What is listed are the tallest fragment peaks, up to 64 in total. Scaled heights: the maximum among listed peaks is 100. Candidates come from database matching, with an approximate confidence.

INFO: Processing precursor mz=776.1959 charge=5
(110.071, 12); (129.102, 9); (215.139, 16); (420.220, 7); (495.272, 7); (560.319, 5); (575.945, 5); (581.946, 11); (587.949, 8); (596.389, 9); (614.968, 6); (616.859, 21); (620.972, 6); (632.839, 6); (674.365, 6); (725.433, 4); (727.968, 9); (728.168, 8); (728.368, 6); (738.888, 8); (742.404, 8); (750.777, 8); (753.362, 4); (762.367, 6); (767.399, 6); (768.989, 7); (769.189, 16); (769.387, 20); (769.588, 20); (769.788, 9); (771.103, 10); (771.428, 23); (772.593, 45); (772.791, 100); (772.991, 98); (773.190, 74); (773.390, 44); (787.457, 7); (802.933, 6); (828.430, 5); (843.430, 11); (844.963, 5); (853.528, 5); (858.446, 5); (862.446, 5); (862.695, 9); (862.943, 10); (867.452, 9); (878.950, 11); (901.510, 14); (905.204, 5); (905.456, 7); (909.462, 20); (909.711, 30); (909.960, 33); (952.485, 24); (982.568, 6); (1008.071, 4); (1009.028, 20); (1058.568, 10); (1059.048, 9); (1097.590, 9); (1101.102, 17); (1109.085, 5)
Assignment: EIGMHSLRGGDVVGDHTVIFASDGERLELTHKASSR, probable, 90%
Mods: none
Molecular formula: C164H266N52O55S
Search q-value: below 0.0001
From protein: 4-hydroxy-tetrahydrodipicolinate reductase (dapB, B2UMF1)
Taxon: Akkermansia muciniphila
Precursor neutral mass: 3875.943 Da
Residues the ladder does not order: E1-D15, S22-D23, G24-K32, A33-R36
Peak annotations: 110.071 is imm H; 215.139 is a2+; 420.220 is y4+; 495.272 is y13+++; 587.949 is b17+++; 620.972 is b18+++; 742.404 is y13++; 753.362 is b15-H2O++; 762.367 is b15++; 772.593 is prec-H2O^5; 772.791 is prec-NH3^5; 772.991 is prec-NH3^5 isotope; 773.190 is prec-NH3^5 2nd isotope; 773.390 is prec-NH3^5 3rd isotope; 843.430 is y15++; 878.950 is y16++; 952.485 is y17++; 1009.028 is y18++; 1058.568 is y19++; 1109.085 is y20++
Looks chimeric with: KGENVIDILDLHEKEPKPVR (3+, m/z 777.10): 596.389 is y5+; 725.433 is y6+; 853.528 is y7+; 982.568 is y8+; 1097.590 is b10+

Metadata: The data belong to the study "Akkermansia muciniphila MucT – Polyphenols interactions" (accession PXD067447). The origin of the sample is Akkermansia muciniphila ATCC BAA-835. Recorded for this sample: strain: MucT (ATCC BAA-835); material: cells; medium: basal medium; treatment: vehicle control; time: 21 h. The proteins underwent trypsin digestion. Mass spectrometer: Orbitrap Exploris 480. Fragmentation method: HCD.